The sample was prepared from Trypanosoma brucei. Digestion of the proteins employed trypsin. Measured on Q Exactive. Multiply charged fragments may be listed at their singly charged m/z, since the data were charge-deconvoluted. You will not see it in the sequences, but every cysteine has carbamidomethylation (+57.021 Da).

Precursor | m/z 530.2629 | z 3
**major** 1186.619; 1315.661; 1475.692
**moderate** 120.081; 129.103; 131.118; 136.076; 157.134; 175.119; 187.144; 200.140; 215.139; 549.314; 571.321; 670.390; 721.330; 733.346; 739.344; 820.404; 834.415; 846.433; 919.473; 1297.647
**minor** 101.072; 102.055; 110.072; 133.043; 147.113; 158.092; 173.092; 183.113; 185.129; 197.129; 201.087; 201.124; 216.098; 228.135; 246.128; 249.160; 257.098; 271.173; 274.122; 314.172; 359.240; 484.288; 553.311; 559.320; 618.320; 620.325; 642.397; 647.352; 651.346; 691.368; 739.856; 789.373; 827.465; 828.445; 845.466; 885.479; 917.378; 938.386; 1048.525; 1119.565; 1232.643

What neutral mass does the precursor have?
Subtract 1.00728 from the m/z and multiply the result by 3: 1587.767 Da.

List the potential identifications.
LCEGALRDN[+0.9840]AEALR (prob. 95%)

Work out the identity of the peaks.
1315.661 = y12, 1475.692 = y13, 1186.619 = y11, 175.119 = y1, 1297.647 = y12-H2O, 559.320 = y5, 359.240 = y3, 102.055 = E immonium, 274.122 = b2, 789.373 = y7, 246.128 = a2, 133.043 = C(cam) immonium, 314.172 = EAL internal, 158.092 = y1-NH3, 271.173 = y2-NH3

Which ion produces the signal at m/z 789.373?
m/z 789.373 is labelled y7, which refers to the last 7 residues (DNAEALR), charge 1+.

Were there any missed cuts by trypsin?
1 missed, following R7.

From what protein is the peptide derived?
Acetyl-CoA carboxylase, putative (Tb08.10K10.720, Q57YR7), residues 1104 to 1117.

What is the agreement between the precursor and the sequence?
We calculate m/z 530.2631, so the error is -0.4 ppm.